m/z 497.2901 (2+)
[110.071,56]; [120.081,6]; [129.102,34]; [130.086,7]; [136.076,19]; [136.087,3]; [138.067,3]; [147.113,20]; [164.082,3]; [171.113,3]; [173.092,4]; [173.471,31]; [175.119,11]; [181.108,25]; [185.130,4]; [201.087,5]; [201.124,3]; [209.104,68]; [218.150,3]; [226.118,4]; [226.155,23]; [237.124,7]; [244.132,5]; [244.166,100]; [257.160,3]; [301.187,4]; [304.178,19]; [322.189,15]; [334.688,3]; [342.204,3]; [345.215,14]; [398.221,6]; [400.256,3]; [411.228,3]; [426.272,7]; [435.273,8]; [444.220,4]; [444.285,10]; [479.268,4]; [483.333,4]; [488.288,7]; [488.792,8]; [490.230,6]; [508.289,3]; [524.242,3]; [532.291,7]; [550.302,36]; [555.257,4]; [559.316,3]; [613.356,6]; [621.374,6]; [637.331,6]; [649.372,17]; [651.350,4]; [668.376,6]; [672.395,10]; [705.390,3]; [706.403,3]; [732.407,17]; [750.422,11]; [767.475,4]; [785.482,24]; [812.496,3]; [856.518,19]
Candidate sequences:
1) HALLDVTPK (prob. 99%)
Monoisotopic mass: 992.5655 Da
Share of listed intensity explained: 76%
Bonds covered: 8 of 8
Protein match: Tight junction protein 2 (TJP2, Q9UDY2)
Location: 788-796
Species: Homo sapiens
Measured neutral mass: 992.566 Da
Identified fragments:
[110.071,56] [immonium H]; [120.081,6] [unknown]; [129.102,34] [y1-H2O]; [130.086,7] [y1-NH3]; [136.076,19] [unknown]; [136.087,3] [unknown]; [138.067,3] [unknown]; [147.113,20] [y1]; [164.082,3] [unknown]; [171.113,3] [unknown]; [173.092,4] [unknown]; [173.471,31] [unknown]; [175.119,11] [unknown]; [181.108,25] [a2]; [185.130,4] [int AL]; [201.087,5] [unknown]; [201.124,3] [int VT]; [209.104,68] [b2]; [218.150,3] [unknown]; [226.118,4] [unknown]; [226.155,23] [y2-H2O]; [237.124,7] [unknown]; [244.132,5] [unknown]; [244.166,100] [y2]; [257.160,3] [unknown]; [301.187,4] [unknown]; [304.178,19] [b3-H2O]; [322.189,15] [b3]; [334.688,3] [unknown]; [342.204,3] [int LLD]; [345.215,14] [y3]; [398.221,6] [unknown]; [400.256,3] [unknown]; [411.228,3] [unknown]; [426.272,7] [y4-H2O]; [435.273,8] [b4]; [444.220,4] [unknown]; [444.285,10] [y4]; [479.268,4] [unknown]; [483.333,4] [unknown]; [488.288,7] [parent-H2O 2+]; [488.792,8] [parent-H2O 2+ iso1]; [490.230,6] [unknown]; [508.289,3] [unknown]; [524.242,3] [unknown]; [532.291,7] [b5-H2O]; [550.302,36] [b5]; [555.257,4] [unknown]; [559.316,3] [y5]; [613.356,6] [unknown]; [621.374,6] [a6]; [637.331,6] [unknown]; [649.372,17] [b6]; [651.350,4] [unknown]; [668.376,6] [unknown]; [672.395,10] [y6]; [705.390,3] [unknown]; [706.403,3] [unknown]; [732.407,17] [b7-H2O]; [750.422,11] [b7]; [767.475,4] [y7-H2O]; [785.482,24] [y7]; [812.496,3] [unknown]; [856.518,19] [y8]

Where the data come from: The sample derives from Homo sapiens. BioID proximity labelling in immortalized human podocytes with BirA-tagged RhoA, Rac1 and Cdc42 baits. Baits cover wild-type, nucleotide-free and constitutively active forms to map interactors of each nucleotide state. Enzyme used for proteolysis: trypsin. Instrument: Orbitrap Fusion.